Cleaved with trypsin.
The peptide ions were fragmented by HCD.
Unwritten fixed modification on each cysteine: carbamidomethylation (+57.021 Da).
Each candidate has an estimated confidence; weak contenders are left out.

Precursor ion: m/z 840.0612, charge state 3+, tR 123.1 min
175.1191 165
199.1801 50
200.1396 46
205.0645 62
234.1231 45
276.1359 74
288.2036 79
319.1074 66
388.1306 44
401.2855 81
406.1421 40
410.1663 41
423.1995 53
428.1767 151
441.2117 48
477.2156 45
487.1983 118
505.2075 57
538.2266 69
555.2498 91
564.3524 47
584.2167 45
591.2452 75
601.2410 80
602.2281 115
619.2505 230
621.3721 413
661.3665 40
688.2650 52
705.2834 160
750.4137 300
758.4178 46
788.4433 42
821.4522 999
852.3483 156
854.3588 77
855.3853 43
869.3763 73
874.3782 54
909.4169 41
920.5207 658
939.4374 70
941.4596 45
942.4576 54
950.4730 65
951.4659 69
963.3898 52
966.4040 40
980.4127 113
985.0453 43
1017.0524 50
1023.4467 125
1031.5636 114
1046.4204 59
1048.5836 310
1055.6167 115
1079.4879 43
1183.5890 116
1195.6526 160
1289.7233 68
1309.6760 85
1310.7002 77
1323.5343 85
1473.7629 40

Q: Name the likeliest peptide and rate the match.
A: M[Oxidation]GGGSVNPGTGDYNFQVAEGYIIR
Reliability: secure
Runners-up: none close

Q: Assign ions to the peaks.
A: 175.1191 is y(1); 288.2036 is y(2); 401.2855 is y(3); 564.3524 is y(4); 621.3721 is y(5); 750.4137 is y(6); 821.4522 is y(7); 920.5207 is y(8); 1048.5836 is y(9); 1195.6526 is y(10); 950.4730 is y(17)^2+; 205.0645 is b(2); 319.1074 is b(4); 406.1421 is b(5); 505.2075 is b(6); 619.2505 is b(7); 874.3782 is b(10); 1046.4204 is b(12); 1323.5343 is b(14); 1031.5636 is y(9)-17; 941.4596 is y(17)-18^2+; 388.1306 is b(5)-18; 441.2117 is b(6)-64; 487.1983 is b(6)-18; 555.2498 is b(7)-64; 601.2410 is b(7)-18; 602.2281 is b(7)-17; 477.2156 is a(6); 276.1359 is FQ internal; 428.1767 is PGTGD internal; 591.2452 is PGTGDY internal

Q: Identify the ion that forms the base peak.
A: The peak at m/z 821.4522 belongs to y(7), i.e. the last 7 residues (AEGYIIR), charge 1+.